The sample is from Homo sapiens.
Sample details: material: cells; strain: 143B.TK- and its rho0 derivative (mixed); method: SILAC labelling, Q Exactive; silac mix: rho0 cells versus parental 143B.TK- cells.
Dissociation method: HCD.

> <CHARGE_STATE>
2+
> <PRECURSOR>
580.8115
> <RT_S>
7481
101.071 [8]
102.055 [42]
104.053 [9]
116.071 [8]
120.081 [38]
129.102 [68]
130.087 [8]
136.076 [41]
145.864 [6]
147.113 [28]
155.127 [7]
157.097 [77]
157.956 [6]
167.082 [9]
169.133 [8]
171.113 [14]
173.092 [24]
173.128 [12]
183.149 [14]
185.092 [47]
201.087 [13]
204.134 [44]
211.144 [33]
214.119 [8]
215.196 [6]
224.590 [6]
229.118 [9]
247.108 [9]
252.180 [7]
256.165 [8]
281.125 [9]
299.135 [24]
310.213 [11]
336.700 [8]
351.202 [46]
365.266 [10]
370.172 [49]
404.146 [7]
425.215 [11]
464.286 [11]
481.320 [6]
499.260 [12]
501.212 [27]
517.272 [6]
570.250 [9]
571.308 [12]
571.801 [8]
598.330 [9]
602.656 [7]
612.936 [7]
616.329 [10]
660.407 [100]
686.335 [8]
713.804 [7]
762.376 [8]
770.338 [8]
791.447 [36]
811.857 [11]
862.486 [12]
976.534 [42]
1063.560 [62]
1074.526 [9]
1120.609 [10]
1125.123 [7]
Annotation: {"104.053": "immonium M", "120.081": "immonium F", "129.102": "y1-H2O", "130.087": "y1-NH3", "147.113": "y1", "157.097": "a2", "167.082": "b2-H2O", "185.092": "b2", "204.134": "y2", "281.125": "b3-H2O", "299.135": "b3", "310.213": "internal PVI", "351.202": "y3", "370.172": "b4", "464.286": "y4", "501.212": "b5", "571.801": "prec-H2O++", "660.407": "y6", "791.447": "y7", "862.486": "y8", "976.534": "y9", "1063.560": "y10"}
Top candidate: PSNAMPVIFGK
Assignment confidence: 99%
Calculated mass: 1159.6060 Da | Error: +2.1 ppm | Matched intensity: 62% | From protein: Dedicator of cytokinesis protein 7 (DOCK7, Q96N67) | Taxon: Homo sapiens | Neutral mass: 1159.608 Da | Order taken from the database: P6-V7